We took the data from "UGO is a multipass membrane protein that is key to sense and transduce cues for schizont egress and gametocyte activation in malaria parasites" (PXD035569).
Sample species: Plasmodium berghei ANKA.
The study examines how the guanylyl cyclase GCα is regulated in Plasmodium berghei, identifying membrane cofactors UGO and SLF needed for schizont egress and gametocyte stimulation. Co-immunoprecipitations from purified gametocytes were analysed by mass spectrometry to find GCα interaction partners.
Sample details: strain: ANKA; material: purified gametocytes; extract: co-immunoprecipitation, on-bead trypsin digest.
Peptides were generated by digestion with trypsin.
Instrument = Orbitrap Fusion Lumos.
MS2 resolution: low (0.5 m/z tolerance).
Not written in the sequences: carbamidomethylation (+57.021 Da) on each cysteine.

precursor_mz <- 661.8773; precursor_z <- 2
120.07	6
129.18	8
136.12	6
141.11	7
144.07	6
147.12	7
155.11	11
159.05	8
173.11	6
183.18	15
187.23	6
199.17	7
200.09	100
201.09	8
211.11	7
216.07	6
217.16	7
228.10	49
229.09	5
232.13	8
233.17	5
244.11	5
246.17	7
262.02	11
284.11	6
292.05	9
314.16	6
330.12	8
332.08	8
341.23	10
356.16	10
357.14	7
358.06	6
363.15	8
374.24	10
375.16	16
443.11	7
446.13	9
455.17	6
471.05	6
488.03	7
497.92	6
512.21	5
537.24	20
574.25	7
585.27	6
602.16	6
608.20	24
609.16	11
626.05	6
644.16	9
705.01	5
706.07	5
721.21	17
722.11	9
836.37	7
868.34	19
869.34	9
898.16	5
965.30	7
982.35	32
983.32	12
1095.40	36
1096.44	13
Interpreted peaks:
  147.12 y1
  246.17 y2
  374.24 y3
  537.24 y4
  608.20 y5
  721.21 y6
  868.34 y7
  982.35 y8
  1095.40 y9
  228.10 b2
  341.23 b3
  455.17 b4
  602.16 b5
  356.16 y3-H2O
  965.30 y8-NH3
  211.11 b2-NH3
  585.27 b5-NH3
  200.09 a2
  574.25 a5
  120.07 immonium F
  136.12 immonium Y
  609.16 y5 isotope
  722.11 y6 isotope
  869.34 y7 isotope
  983.32 y8 isotope
  1096.44 y9 isotope
Hits:
1. NIINFIAYQVK | almost certain, 99%
Modified residues: none; Chemical formula: C63H99N15O16; Matched intensity: 61%; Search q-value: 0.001; Organism: Plasmodium berghei; Observed mass: 1321.740 Da; Residues whose order the peaks leave open: N1-I2